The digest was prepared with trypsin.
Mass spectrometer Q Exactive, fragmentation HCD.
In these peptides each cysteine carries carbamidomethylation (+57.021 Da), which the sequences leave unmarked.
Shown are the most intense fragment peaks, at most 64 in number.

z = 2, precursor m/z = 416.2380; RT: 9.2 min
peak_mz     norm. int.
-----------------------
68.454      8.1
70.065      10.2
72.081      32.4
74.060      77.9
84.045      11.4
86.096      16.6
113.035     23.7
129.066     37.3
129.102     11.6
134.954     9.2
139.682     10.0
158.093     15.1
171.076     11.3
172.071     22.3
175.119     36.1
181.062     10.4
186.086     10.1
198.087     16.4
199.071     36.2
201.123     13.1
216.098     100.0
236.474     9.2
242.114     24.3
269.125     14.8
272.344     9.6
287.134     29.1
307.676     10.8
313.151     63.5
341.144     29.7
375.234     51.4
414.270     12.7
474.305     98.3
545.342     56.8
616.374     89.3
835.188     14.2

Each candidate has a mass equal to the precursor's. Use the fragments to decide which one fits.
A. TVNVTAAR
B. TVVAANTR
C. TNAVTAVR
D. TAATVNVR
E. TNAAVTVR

E: TNAAVTVR.

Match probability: 99%
Ions assigned: {"175.119": "y1", "375.234": "y3", "474.305": "y4", "545.342": "y5", "616.374": "y6", "216.098": "b2", "287.134": "b3", "158.093": "y1-NH3", "198.087": "b2-H2O", "199.071": "b2-NH3", "269.125": "b3-H2O", "341.144": "b4-NH3", "74.060": "a1", "186.086": "NA internal", "201.123": "VT internal", "72.081": "imm. V"}